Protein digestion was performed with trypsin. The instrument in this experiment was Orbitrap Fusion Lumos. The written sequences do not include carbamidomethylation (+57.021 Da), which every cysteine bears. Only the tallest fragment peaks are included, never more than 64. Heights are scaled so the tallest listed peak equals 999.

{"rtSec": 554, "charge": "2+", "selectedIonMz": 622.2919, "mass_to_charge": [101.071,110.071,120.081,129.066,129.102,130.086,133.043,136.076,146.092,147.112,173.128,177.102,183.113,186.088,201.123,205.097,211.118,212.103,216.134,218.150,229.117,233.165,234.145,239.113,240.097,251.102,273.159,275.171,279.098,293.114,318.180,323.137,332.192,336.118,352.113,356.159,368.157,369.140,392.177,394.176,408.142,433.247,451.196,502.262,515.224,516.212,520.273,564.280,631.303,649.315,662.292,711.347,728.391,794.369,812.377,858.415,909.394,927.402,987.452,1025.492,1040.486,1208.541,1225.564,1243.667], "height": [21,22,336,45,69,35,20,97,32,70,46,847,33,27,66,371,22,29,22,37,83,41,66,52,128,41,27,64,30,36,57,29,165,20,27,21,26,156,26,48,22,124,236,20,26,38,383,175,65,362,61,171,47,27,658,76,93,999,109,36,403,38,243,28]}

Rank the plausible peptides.
QQEFFLGCSK
Est. probability: 0.99

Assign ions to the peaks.
147.112 (y1+ +K) | 234.145 (y2+ +S) | 394.176 (y3+ +C) | 451.196 (y4+ +G) | 564.280 (y5+ +L) | 711.347 (y6+ +F) | 858.415 (y7+ +F) | 987.452 (y8+ +E) | 129.102 (y1-H2O+) | 130.086 (y1-NH3+) | 216.134 (y2-H2O+) | 239.113 (b2-H2O+) | 240.097 (b2-NH3+) | 368.157 (b3-H2O+) | 369.140 (b3-NH3+) | 515.224 (b4-H2O+) | 516.212 (b4-NH3+) | 662.292 (b5-H2O+) | 101.071 (a1+) | 318.180 (int(FLG)) | 120.081 (immonium F) | 133.043 (immonium C(cam))

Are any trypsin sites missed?
Zero.

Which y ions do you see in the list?
y1, y2, y3, y4, y5, y6, y7 and y8.

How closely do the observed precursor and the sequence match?
-0.9 ppm, based on a calculated m/z of 622.2924.

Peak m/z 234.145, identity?
mz=234.145; ion=y2+; description=the last 2 residues (SK), charge 1+